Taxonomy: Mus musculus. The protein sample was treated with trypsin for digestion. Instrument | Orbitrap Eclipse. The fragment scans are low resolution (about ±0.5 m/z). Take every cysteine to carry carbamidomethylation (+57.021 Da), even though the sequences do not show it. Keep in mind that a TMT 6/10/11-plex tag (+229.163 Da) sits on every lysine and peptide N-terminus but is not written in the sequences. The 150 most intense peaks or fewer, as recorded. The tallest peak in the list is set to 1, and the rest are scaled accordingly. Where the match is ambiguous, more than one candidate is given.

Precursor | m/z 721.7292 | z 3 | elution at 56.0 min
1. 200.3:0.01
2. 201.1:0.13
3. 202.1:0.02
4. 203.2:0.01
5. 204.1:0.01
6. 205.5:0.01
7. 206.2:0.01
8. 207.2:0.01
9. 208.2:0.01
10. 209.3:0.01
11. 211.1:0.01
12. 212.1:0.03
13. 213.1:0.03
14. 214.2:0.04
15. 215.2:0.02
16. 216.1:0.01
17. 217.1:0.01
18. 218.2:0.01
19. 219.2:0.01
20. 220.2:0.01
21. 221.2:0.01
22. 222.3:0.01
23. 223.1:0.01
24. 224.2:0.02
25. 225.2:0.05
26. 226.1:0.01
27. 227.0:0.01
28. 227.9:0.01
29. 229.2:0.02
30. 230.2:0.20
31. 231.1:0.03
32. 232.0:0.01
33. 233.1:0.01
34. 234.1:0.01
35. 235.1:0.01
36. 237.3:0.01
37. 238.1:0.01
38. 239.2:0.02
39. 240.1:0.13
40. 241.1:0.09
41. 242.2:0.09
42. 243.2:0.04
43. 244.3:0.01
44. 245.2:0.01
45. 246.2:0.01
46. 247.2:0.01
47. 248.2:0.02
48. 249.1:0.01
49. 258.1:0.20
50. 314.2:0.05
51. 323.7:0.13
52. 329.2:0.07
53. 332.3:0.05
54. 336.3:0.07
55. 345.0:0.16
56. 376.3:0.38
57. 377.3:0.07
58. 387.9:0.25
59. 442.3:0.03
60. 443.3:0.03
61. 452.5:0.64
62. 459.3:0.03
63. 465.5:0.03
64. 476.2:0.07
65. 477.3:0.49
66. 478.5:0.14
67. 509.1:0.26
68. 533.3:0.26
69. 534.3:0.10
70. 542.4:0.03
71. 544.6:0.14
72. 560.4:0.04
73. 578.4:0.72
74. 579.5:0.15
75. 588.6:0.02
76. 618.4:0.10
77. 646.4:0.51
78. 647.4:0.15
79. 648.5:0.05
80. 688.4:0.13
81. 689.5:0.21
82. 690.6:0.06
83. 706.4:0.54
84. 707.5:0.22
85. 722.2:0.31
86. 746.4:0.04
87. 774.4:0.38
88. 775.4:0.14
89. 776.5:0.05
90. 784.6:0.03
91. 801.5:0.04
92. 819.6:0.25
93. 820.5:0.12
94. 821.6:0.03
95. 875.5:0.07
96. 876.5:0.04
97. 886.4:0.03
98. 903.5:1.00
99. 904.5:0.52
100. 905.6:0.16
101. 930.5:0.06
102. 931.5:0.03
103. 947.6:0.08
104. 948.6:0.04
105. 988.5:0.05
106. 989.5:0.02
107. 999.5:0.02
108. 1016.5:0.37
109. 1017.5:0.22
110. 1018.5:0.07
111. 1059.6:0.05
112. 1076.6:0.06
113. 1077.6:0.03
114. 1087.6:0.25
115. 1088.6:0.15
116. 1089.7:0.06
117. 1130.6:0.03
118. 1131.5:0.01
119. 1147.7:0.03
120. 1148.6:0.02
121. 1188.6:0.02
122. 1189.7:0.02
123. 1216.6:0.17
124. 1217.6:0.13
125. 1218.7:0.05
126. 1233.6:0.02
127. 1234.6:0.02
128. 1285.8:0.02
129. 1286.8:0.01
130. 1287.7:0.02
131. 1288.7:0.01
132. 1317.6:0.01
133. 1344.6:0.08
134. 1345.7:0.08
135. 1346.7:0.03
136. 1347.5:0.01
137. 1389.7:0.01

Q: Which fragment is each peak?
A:
376.3 → y1
477.3 → y2
578.4 → y3
706.4 → y4
819.6 → y5
947.6 → y6
1076.6 → y7
1147.7 → y8
476.2 → b2
533.3 → b3
646.4 → b4
323.7 → b4(2+)
774.4 → b5
387.9 → b5(2+)
903.5 → b6
452.5 → b6(2+)
1016.5 → b7
509.1 → b7(2+)
1087.6 → b8
544.6 → b8(2+)
1216.6 → b9
1344.6 → b10
560.4 → y3-18
688.4 → y4-18
689.5 → y4-17
801.5 → y5-18
930.5 → y6-17
1130.6 → y8-17
999.5 → b7-17
784.6 → b12-18(2+)
618.4 → a4
746.4 → a5
875.5 → a6
377.3 → y1+i
478.5 → y2+i
534.3 → b3+i
579.5 → y3+i
647.4 → b4+i
690.6 → y4-17+i
707.5 → y4+i
775.4 → b5+i
820.5 → y5+i
904.5 → b6+i
931.5 → y6-17+i
948.6 → y6+i
1017.5 → b7+i
1077.6 → y7+i
1088.6 → b8+i
1131.5 → y8-17+i
1148.6 → y8+i
1217.6 → b9+i
1345.7 → b10+i

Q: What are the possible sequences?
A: DMGLQELAEQLQTTK
Estimated confidence: very strong, 99%
Competing matches: none in contention

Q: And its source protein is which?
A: Apoptosis-associated speck-like protein containing a CARD (Pycard, Q9EPB4), residues 75 to 89.